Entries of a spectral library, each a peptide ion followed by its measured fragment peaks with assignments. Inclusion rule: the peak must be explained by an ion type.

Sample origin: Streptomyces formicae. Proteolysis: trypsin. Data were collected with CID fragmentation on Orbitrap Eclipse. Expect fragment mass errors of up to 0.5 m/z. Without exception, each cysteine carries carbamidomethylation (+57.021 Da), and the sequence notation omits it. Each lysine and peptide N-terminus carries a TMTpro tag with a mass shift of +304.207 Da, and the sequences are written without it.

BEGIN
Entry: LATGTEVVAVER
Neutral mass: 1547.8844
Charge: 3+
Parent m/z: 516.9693
175.08  90 "y1"
304.12  135 "y2"
336.68  98 "y6^2"
403.21  614 "y3"
430.20  622 "b6-H2O^2"
439.23  352 "b6^2"
474.24  785 "y4"
488.70  999 "b7^2"
489.28  446 "b2"
490.47  167 "b2 13C"
510.93  969 "precursor-H2O^3"
529.31  407 "b8-H2O^2"
538.34  767 "b8^2"
562.37  130 "a3"
573.29  847 "y5"
573.84  767 "b9^2"
623.32  254 "b10^2"
647.36  64 "b4"
672.38  290 "y6"
673.36  69 "y6 13C"
687.89  192 "b11^2"
877.45  152 "b6"
END
Confidence: confident, 99%